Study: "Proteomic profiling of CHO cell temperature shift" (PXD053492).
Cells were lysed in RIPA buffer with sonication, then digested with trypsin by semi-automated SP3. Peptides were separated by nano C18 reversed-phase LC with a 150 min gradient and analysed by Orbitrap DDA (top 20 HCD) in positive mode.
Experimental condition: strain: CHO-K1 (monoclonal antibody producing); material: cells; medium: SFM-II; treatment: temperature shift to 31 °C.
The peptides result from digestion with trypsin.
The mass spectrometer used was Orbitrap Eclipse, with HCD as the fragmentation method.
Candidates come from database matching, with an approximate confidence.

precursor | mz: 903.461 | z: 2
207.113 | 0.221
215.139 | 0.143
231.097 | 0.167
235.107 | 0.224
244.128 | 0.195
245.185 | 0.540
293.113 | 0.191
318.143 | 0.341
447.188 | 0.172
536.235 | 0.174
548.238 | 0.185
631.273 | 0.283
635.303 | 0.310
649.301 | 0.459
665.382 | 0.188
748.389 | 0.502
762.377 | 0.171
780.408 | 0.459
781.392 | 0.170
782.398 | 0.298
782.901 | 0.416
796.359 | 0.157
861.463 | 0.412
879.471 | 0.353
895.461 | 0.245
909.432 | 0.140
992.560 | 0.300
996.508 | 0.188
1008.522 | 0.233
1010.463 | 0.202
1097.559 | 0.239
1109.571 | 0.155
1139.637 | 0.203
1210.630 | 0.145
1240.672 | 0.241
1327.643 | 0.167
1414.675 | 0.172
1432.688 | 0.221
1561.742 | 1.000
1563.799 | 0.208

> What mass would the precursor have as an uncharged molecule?
From (m/z − 1.00728) × 2 we get 1804.907 Da.

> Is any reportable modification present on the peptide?
No, none to report.

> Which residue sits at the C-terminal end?
Leucine or isoleucine (L/I).

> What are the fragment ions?
245.19  y2 +IL
665.38  y5 +KYE
780.41  y6 +D
879.47  y7 +V
992.56  y8 +L
1139.64  y9 +F
1240.67  y10 +T
235.11  b2 +FS
1432.69  b12
1561.74  b13 +E
861.46  y7-H2O
318.14  b3-H2O
447.19  b4-H2O
548.24  b5-H2O
796.36  b7-H2O
909.43  b8-H2O
1414.68  b12-H2O
207.11  a2
231.10  internal TE
244.13  internal DK
293.11  internal YE
536.24  internal DKYE

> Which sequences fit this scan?
1. FSTETTFLVDKYEIL (confidence 0.99)

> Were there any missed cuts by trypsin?
Missed after K11; count 1.

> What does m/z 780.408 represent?
The peak at m/z 780.408 is y6: the last 6 residues (DKYEIL), charge 1+.

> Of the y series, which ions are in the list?
y2, y5, y6, y7, y8, y9 and y10.

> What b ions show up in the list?
b2, b12 and b13.